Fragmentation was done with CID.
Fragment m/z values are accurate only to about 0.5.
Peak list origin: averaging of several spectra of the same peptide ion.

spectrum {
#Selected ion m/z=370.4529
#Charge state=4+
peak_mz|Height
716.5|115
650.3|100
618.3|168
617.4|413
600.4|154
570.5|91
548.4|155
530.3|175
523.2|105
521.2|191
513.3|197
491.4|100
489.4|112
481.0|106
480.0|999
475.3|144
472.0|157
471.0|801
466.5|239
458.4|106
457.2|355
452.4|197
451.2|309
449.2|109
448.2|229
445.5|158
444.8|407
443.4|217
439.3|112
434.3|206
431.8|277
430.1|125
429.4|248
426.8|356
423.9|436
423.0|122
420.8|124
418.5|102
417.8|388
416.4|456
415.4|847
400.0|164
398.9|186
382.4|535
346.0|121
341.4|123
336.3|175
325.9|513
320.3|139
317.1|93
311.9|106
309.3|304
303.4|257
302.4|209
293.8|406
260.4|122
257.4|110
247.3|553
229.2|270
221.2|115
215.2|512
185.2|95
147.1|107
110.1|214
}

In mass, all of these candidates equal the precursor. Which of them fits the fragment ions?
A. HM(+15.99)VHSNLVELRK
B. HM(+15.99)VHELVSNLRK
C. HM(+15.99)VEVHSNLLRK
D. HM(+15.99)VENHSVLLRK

Final answer: B, HM(+15.99)VHELVSNLRK. Ion matches (b and y): 13 for A, 21 for B, 14 for C and 13 for D.

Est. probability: 99%
Ion assignments: 147.1 = y1, 303.4 = y2, 530.3 = y4, 617.4 = y5, 309.3 = y5²⁺, 716.5 = y6, 415.4 = y7²⁺, 480.0 = y8²⁺, 548.4 = y9²⁺, 521.2 = b4, 650.3 = b5, 325.9 = b5²⁺, 382.4 = b6²⁺, 431.8 = b7²⁺, 475.3 = b8²⁺, 110.1 = imm. H, 618.3 = y5 isotope